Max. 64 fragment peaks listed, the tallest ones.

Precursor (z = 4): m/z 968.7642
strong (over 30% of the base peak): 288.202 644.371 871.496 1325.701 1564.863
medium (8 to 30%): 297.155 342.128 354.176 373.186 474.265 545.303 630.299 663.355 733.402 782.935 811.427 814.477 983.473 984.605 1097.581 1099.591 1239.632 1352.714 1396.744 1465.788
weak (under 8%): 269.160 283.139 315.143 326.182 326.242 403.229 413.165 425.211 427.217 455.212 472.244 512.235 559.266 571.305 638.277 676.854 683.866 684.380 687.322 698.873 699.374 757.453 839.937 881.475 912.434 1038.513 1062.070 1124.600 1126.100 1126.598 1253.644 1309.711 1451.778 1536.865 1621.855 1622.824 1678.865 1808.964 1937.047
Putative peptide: IVIDSGVDSGRPIGVVPFQWAGPGAAPEDIGGIVAADLR
Est. probability: 0.99
Chemical formula: C174H275N47O53 | Monoisotopic mass: 3871.0268 Da | Mass error: +0.2 ppm | Share of listed intensity explained: 82% | Cleavages seen: 20 of 38 | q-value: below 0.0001 | From protein: Tol-Pal system protein TolB (tolB, P0A857) | Organism: Escherichia coli | Neutral mass: 3871.028 Da | Order not shown by the fragments: I1-I3, D4-I13, P17-F18, P23-A25, P27-I30, L38-R39
Matched peaks: y2 288.20, y3 403.23, y4 474.27, y5 545.30, y6 644.37, y7 757.45, y8 814.48, y9 871.50, y13 1325.70, y13(2+) 663.36, y14 1396.74, y14(2+) 698.87, y17 1621.86, y17(2+) 811.43, y18 1678.87, y18(2+) 839.94, y25(2+) 1253.64, b3 326.24, b13 1309.71, b14(2+) 683.87, b15 1465.79, b15(2+) 733.40, b16 1564.86, b16(2+) 782.94, b18 1808.96, b19 1937.05, b20(2+) 1062.07, b21(2+) 1097.58, b22(2+) 1126.10, a16 1536.87, int AGPG 283.14, int PGAA 297.16, int QW 315.14, int PED 342.13, int PFQ 373.19, int APED 413.17, int PEDI 455.21, int PEDIG 512.24, int PFQW 559.27, int PFQWA 630.30, int PFQWAG 687.32, y14(2+) 13C 699.37, b22(2+) 13C 1126.60

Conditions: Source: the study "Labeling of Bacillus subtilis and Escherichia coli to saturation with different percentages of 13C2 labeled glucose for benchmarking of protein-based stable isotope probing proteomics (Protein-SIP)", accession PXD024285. The study covers Escherichia coli and Bacillus subtilis subsp. subtilis 6051-HGW. Cell pellets lysed in SDS/DTT buffer at 95 °C, FASP tryptic digestion; 400-800 ng peptides on C18 precolumn and 50 cm PepMap C18 column, 140 min gradient, Q Exactive Plus, MS1 resolution 70,000, data-dependent MS/MS. Conditions of this sample: strain: K12; material: cells; medium: M9 minimal medium with glucose; treatment: glucose-2-13C labeling; dose: 0% 13C2 glucose (natural abundance). Proteins were digested with trypsin. Instrument and fragmentation method: Q Exactive Plus, HCD.